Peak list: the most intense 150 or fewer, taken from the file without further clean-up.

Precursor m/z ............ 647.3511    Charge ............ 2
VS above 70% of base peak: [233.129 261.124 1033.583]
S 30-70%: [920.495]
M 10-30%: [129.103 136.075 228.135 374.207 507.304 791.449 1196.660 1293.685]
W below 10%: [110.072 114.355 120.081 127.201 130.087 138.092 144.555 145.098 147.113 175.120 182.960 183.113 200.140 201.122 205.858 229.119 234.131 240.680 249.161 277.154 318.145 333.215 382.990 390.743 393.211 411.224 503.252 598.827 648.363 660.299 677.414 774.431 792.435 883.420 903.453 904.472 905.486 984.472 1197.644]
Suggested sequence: PYLENGIGFRK (very high)
PTMs: none
Molecular formula: C60H92N16O16
Explained intensity: 73%
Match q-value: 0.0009
Protein: DNA-directed RNA polymerase subunit beta (rpoB, P37870)
Location: 320-330
Taxon: Bacillus subtilis
Termini: one end was not made by the enzyme
Assignments:
Imm-F 120.081
y1-H2O 129.103
y1-NH3 130.087
Imm-Y 136.075
y1 147.113
internal GIG 228.135
a2 233.129
a2 13C 234.131
internal YL-CO 249.161
b2 261.124
internal YL 277.154
b3 374.207
b4 503.252
y4 507.304
y10 2+ 598.827
y6 677.414
y7-NH3 774.431
y7 791.449
y8 920.495
y9 1033.583
y10 1196.660

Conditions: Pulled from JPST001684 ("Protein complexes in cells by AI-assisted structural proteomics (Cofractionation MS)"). The sample derives from Bacillus subtilis subsp. subtilis str. 168. Sample details: strain: 168. The digestion used trypsin. Instrument for these spectra: Q Exactive.